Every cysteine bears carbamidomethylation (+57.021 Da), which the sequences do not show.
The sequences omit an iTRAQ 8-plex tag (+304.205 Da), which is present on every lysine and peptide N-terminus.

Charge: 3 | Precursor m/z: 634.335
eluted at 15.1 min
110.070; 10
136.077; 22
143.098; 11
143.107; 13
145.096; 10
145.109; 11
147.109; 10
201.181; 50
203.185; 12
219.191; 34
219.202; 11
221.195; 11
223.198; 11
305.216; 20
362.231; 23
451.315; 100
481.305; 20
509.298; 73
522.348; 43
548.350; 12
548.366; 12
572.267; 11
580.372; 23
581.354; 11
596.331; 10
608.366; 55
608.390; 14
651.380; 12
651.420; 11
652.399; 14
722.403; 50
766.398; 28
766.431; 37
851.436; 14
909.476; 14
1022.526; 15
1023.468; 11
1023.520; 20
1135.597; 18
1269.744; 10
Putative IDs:
- GFVNEGNLDEAK, secure
Modifications: only the fixed ones
Theoretical neutral mass: 1900.0152 Da
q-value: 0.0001
Measured neutral mass: 1899.983 Da
Peak identities:
mz,ion
451.315,y1
509.298,b2
608.366,b3
722.403,b4
522.348,y2
362.231,b1
580.372,a3
481.305,a2
1135.597,b8

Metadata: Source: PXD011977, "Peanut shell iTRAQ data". The material is from Arachis hypogaea. Experimental condition: run type: fraction series; material: shell; extract: high-pH reversed-phase peptide fraction; itraq channels: mixed treatment conditions. Proteins were proteolysed with trypsin. Mass spectrometer used: TripleTOF 5600.